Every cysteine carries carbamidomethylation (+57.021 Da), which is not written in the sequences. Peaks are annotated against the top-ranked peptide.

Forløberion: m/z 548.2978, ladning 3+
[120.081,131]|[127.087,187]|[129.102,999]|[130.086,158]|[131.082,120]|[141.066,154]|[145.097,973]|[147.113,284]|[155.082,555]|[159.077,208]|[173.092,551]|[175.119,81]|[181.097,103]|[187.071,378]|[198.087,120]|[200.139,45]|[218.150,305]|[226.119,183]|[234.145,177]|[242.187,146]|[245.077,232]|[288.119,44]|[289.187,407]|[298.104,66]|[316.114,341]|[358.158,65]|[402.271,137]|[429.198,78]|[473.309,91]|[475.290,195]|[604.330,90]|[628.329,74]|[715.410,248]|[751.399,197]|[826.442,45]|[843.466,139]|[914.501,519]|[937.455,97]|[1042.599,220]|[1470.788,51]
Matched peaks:
y1-H2O: 129.102
y1-NH3: 130.086
y3++: 145.097
y1: 147.113
b2-H2O: 155.082
internal AD-CO: 159.077
b2: 173.092
internal AD: 187.071
y2-H2O: 200.139
y2: 218.150
b3-H2O: 226.119
internal LK: 242.187
internal DE: 245.077
internal TAD: 288.119
y3: 289.187
internal ADE-H2O: 298.104
internal ADE: 316.114
internal DEL: 358.158
y4: 402.271
internal ADEL: 429.198
y5: 473.309
y8: 715.410
y9-NH3: 826.442
y9: 843.466
y10: 914.501
y11: 1042.599
y15: 1470.788
Candidates, best first:
1. ATADELKAQGNAAIAAK | very strong, 99%
PTMs: none
Theoretical neutral mass: 1641.8686 Da
Matched intensity: 81%
Cleavages seen: 10 of 16
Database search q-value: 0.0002
Source protein: STI1 domain-containing protein (BJF96_g9530, A0A2J8DBF0)
Position in protein: 2-18
Taxon: Verticillium dahliae
Residues whose order the peaks leave open: A1-T2, A3-L6, G10-A12

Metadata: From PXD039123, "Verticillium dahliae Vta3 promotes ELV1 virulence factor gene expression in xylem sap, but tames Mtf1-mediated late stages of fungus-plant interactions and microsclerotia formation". Sample from Verticillium dahliae JR2. The protease here was trypsin. Tandem mass spectra were obtained on Q Exactive HF. The peak lists were processed by MaxQuant, which moves fragments of known charge to their 1+ m/z.